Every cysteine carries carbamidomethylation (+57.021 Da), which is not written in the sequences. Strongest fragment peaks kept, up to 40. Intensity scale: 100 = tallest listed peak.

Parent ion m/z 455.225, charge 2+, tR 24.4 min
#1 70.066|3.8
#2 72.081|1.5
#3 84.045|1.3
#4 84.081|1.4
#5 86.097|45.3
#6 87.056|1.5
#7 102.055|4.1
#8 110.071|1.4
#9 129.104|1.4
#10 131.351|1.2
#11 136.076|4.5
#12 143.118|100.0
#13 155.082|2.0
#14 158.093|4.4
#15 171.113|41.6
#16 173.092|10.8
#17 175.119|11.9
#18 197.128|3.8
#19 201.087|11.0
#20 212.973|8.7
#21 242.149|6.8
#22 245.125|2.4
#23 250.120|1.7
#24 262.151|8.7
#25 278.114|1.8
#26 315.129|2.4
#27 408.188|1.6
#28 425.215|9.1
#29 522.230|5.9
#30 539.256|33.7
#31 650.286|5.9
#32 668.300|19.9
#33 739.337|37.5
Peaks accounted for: 175.119 is y1+ +R; 262.151 is y2+ +S; 425.215 is y3+ +Y; 539.256 is y4+ +N; 668.300 is y5+ +E; 739.337 is y6+ +A; 171.113 is b2+ +GL; 242.149 is b3+ +A; 158.093 is y1-NH3+; 245.125 is y2-NH3+; 408.188 is y3-NH3+; 522.230 is y4-NH3+; 650.286 is y5-H2O+; 143.118 is a2+; 173.092 is int AE-CO; 201.087 is int AE; 250.120 is int NY-CO; 278.114 is int NY; 315.129 is int AEN; 84.045 is imm(E-H2O); 86.097 is imm(L/I); 87.056 is imm(N); 102.055 is imm(E); 136.076 is imm(Y)
Candidate sequences:
* GLAENYSR	99%
Modifications: none; Chemical formula: C38H60N12O14; Bond coverage: 6 of 7; Source protein: Ras GTPase-activating-like protein IQGAP1 (DPMN_106592, A0A9D4K591); Position in protein: 371-378; Order not fixed by the main ion series: G1-L2

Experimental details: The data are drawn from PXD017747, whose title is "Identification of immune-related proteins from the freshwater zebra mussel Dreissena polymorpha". Sample source (organism): Dreissena polymorpha. Digestion enzyme: trypsin. Spectrometer: Q Exactive HF.